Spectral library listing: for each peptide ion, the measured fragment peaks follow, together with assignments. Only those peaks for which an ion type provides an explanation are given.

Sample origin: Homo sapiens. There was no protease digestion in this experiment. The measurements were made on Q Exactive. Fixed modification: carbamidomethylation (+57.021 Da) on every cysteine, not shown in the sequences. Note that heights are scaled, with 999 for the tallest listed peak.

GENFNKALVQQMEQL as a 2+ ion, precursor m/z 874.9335
101.070 322 imm(Q)
102.056 156 imm(E)
187.071 141 b2
228.135 148 internal VQ
240.098 487 internal EQ-H2O
242.150 537 y2-H2O
243.133 494 y2-NH3
257.124 276 internal QQ
258.108 197 internal EQ
260.160 479 y2
261.090 215 internal ME
371.139 254 internal QME-H2O
389.148 356 internal QME
517.206 215 internal QQME
562.228 150 b5
615.316 169 b11^2
690.315 136 b6
744.335 198 b7-NH3
758.357 141 y6-H2O
761.355 287 b7
857.417 179 b8-NH3
956.491 225 b9-NH3
973.509 999 b9
1084.552 126 b10-NH3
1101.567 363 b10
1212.605 126 b11-NH3
1229.628 287 b11
1360.663 369 b12
Assignment confidence: confident